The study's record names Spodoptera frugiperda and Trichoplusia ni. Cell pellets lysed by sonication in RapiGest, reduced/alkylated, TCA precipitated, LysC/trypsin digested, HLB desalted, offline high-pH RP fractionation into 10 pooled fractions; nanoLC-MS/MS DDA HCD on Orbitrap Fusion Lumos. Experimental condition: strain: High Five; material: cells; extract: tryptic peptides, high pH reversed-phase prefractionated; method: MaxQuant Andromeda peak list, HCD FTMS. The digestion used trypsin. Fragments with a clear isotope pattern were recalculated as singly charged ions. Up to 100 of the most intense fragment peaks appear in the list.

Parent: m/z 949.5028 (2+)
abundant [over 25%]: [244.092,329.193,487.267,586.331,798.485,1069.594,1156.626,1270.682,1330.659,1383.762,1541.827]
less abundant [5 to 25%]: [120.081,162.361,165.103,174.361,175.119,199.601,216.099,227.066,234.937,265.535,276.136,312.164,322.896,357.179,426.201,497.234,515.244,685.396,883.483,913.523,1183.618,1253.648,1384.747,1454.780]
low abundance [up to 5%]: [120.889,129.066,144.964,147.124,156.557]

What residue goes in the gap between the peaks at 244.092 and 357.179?
Peak-to-peak difference 113.087; matches leucine or isoleucine (L/I), residue mass 113.084.

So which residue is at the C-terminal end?
Arginine [R].

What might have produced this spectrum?
DQISALNSGVDIVVGTPGR
Estimated probability: 0.99

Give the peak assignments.
ion	m/z
y1	175.119
y3	329.193
y5	487.267
y6	586.331
y7	685.396
y8	798.485
y9	913.523
y11	1069.594
y12	1156.626
y13	1270.682
y14	1383.762
y15	1454.780
y16	1541.827
b2	244.092
b3	357.179
b5	515.244
y3-17	312.164
y13-17	1253.648
y18-17(2+)	883.483
b2-17	227.066
b4-18	426.201
b5-18	497.234
a2	216.099